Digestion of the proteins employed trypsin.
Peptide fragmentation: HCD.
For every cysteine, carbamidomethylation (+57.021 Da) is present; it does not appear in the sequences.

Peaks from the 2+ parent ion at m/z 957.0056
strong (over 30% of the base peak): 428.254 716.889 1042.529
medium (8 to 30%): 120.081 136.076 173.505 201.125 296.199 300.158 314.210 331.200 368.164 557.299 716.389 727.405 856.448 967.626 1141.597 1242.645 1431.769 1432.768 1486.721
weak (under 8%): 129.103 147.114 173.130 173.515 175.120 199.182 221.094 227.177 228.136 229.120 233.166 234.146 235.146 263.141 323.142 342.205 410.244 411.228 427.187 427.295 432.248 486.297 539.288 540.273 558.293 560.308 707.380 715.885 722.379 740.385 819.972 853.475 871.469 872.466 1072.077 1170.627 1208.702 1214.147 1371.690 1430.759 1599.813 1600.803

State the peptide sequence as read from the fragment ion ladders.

The precursor's neutral mass is 1911.997 Da, given m/z 957.0056 and charge 2+.

y ladder, read from the C-terminal end, beginning with water plus a proton (19.018):
y1 147.114: +128.096 = K
y2 234.146: +87.032 = S
y3 331.200: +97.054 = P
y4 428.254: +97.054 = P
y5 557.299: +129.045 = E
y7 727.405: +170.106 = possibly A + V, or G + L/I
y8 856.448: +129.043 = E
y9 1042.529: +186.081 = W
y10 1141.597: +99.068 = V
y11 1242.645: +101.048 = T
y12 1371.690: +129.045 = E
y13 1486.721: +115.031 = D
y14 1599.813: +113.092 = L/I
What remains between the final y ion and the whole peptide (MH+)? 313.19 = an unassigned stretch

b series | from N-terminus | start H+ (1.007):
b2 201.125: +200.118 = possibly L/I + S, or T + V
b3 314.210: +113.085 = L/I
b4 427.295: +113.085 = L/I

These singly charged ions give only part of the sequence: <gap 200.118>LLDETVWE<gap 170.106>EPPSK. L stands for leucine or isoleucine, which have the same mass.

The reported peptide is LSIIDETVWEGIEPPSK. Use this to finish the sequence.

LS weighs 200.116, for the gap of 200.118.
GI weighs 170.106, for the gap of 170.106.
Its calculated mass is 1911.983 Da, and the precursor gives 1911.997.

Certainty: 0.99
What each peak is: y4 at 428.25 | y9 at 1042.53 | b3-18 at 296.20 | y7 at 727.41 | y13 at 1486.72 | y10 at 1141.60 | y8 at 856.45 | b3 at 314.21 | b2 at 201.13 | y11 at 1242.65 | y3 at 331.20 | y5 at 557.30 | int EGI at 300.16 | int II-28 at 199.18 | y5-17 at 540.27 | y14 isotope at 1600.80 | y5-18 at 539.29 | y1 at 147.11 | a2 at 173.13 | y14 at 1599.81 | y12 at 1371.69 | y1-18 at 129.10 | int ID at 229.12 | b8-18 at 853.48 | y4-18 at 410.24 | y4-17 at 411.23 | y2 at 234.15 | b4 at 427.30 | int II at 227.18 | int IID at 342.21